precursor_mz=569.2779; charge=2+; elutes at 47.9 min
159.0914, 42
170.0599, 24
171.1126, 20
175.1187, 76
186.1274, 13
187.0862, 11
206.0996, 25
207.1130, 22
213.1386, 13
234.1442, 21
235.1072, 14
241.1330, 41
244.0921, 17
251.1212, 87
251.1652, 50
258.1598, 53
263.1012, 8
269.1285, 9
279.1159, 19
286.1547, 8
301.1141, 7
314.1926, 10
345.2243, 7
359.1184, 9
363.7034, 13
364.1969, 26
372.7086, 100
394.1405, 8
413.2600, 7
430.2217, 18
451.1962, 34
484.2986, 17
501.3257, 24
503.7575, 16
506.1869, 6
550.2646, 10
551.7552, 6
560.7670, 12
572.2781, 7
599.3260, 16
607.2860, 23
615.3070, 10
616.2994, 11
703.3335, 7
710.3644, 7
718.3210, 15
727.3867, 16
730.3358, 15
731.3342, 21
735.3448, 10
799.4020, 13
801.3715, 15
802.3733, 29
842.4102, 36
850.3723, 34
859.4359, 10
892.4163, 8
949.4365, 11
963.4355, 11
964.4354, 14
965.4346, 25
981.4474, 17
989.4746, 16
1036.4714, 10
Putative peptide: MFDQDAVRR
Estimated probability: 0.99
Also possible: n/a
Modifications: none; Molecular formula: C47H76N16O15S; Precursor mass error: +1.4 ppm; Bonds covered: 5 of 8; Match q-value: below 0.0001
Assignments: 171.1126 (internal AV) | 175.1187 (y1) | 235.1072 (internal FD-CO) | 244.0921 (internal DQ) | 251.1212 (a2) | 251.1652 (y4^2+) | 263.1012 (internal FD) | 279.1159 (b2) | 314.1926 (y2-NH3) | 359.1184 (internal DQD) | 363.7034 (y6-H2O^2+) | 364.1969 (y6-NH3^2+) | 372.7086 (y6^2+) | 394.1405 (b3) | 413.2600 (y3-NH3) | 430.2217 (y7^2+) | 484.2986 (y4-NH3) | 501.3257 (y4) | 503.7575 (y8^2+) | 506.1869 (internal FDQD) | 560.7670 (p-NH3^2+) | 599.3260 (y5-NH3) | 727.3867 (y6-NH3) | 842.4102 (y7-NH3) | 859.4359 (y7) | 963.4355 (b8) | 964.4354 (b8 isotope) | 989.4746 (y8-NH3)
Probable co-eluting peptide: WVDQGVGC[+57.0215]SK (2+, m/z 568.26): 234.1442 (y2) | 286.1547 (b2) | 451.1962 (y4) | 550.2646 (y5) | 607.2860 (y6) | 735.3448 (y7) | 850.3723 (y8) | 949.4365 (y9)

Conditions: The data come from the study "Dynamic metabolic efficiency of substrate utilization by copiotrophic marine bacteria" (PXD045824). Organisms in this study: Alteromonas macleodii and Ruegeria pomeroyi DSS-3. Experimental condition: strain: DSS-3; material: cells; medium: acetate. The digestion used trypsin. Recorded on Orbitrap Fusion.